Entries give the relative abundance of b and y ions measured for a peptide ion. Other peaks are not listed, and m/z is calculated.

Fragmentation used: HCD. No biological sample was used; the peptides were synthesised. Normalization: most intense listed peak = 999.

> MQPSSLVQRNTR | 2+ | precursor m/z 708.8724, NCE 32
175.119 375 y1
260.106 477 b2
390.210 73 y3
579.323 999 y10++
643.352 138 y11++
1157.639 301 y10
1242.626 130 b11

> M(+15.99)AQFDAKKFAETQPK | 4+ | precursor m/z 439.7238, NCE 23
147.113 64 y1
219.080 26 b2
244.166 60 y2
337.179 9 y6++
347.138 36 b3
372.224 11 y3
383.221 999 y10+++
410.714 9 y7++
421.563 35 y11+++
470.586 105 y12+++
473.272 107 y4
474.761 32 y8++
513.272 138 y13+++
536.951 240 y14+++
538.809 29 y9++
574.327 31 y10++
602.314 50 y5
609.234 46 b5
631.841 20 y11++
705.375 50 y12++

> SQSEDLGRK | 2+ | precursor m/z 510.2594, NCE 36
147.113 150 y1
216.098 456 b2
303.130 36 b3
303.214 108 y2
360.235 138 y3
402.714 38 y7++
437.207 26 b8++
473.319 380 y4
588.346 252 y5
717.389 159 y6
804.421 999 y7